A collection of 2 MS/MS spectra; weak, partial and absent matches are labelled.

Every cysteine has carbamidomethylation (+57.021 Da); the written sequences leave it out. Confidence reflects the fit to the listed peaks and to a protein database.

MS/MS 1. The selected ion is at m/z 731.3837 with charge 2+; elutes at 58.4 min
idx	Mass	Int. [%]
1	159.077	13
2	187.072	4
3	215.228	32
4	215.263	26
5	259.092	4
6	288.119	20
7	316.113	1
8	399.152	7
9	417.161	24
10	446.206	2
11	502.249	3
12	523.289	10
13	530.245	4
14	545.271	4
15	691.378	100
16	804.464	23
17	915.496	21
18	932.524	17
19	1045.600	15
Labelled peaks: 932.52 is y8 | 1045.60 is y9 +I | 187.07 is b2 +EG | 316.11 is b3 +Q[+0.9840] | 417.16 is b4 +T | 530.25 is b5 +I | 446.21 is y4-NH3 | 915.50 is y8-NH3 | 399.15 is b4-H2O | 159.08 is a2 | 288.12 is a3 | 502.25 is a5
Proposed sequence: EGQ[+0.9840]TIKLN[+0.9840]IANMK
Posterior probability: 60%
Could also be: EGQ[+0.9840]TIKLNIAN[+0.9840]MK 10%
The doubt is over which residue is modified.

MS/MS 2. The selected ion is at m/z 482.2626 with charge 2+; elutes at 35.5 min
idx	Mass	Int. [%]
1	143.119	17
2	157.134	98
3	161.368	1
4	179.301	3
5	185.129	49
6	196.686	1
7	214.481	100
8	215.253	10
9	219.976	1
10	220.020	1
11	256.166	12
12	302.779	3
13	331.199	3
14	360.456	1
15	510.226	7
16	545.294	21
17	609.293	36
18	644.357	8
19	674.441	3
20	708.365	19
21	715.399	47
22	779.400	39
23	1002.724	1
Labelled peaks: -
Proposed sequence: unidentified

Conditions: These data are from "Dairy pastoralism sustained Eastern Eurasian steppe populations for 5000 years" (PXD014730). The material is from Homo sapiens. Sample conditions: material: dental calculus; extract: demineralized, SP3 protein extraction. Digestion enzyme: trypsin. The instrument used was Q Exactive.